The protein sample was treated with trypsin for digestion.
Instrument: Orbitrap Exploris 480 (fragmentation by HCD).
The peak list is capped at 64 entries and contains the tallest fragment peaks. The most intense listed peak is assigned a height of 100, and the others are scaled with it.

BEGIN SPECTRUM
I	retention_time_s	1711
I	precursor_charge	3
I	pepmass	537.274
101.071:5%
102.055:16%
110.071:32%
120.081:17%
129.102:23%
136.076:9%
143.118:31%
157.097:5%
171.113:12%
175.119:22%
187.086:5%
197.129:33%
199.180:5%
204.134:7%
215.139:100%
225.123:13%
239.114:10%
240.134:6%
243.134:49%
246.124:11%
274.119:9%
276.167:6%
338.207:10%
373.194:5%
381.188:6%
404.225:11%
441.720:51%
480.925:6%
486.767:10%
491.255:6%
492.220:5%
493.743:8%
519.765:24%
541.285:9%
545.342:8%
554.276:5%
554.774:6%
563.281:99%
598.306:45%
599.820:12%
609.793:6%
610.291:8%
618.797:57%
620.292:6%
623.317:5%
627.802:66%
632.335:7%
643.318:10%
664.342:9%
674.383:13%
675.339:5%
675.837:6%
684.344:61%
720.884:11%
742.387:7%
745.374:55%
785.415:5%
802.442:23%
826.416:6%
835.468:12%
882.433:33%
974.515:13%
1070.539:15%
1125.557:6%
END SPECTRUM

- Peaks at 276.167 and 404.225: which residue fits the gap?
  Peak-to-peak difference 128.058; matches glutamine (Q), residue mass 128.059.

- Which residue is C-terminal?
  The residue is arginine (R).

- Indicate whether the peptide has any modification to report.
  No, there is none to report.

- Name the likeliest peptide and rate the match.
  ELLESGVHFGHQTR (secure, 99%)

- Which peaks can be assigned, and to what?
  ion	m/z
a2+	215.139
y10++	563.281
y11++	627.802
y12++	684.344
y11-H2O++	618.797
y6+	745.374
y7++	441.720
b2+	243.134
y5+	598.306
y7+	882.433
Imm-H	110.071
y9++	519.765
GV-CO internal	129.102
y1+	175.119
Imm-F	120.081
a1+	102.055
b2-H2O+	225.123
y3+	404.225
b3-H2O+	338.207
y4+	541.285
y2+	276.167
SGVH internal	381.188
y8++	491.255
y12-NH3++	675.837
y10+	1125.557
Imm-Q	101.071
y12-H2O++	675.339
GV internal	157.097
y6++	373.194

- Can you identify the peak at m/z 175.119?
  mz=175.119; ion=y1+; description=the last residue (R), charge 1+

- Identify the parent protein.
  Small ribosomal subunit protein uS2 (rpsB, A0A2A2UDX2, Streptomyces albidoflavus), residues 8 to 21; it is shared, with other genes numbering 1.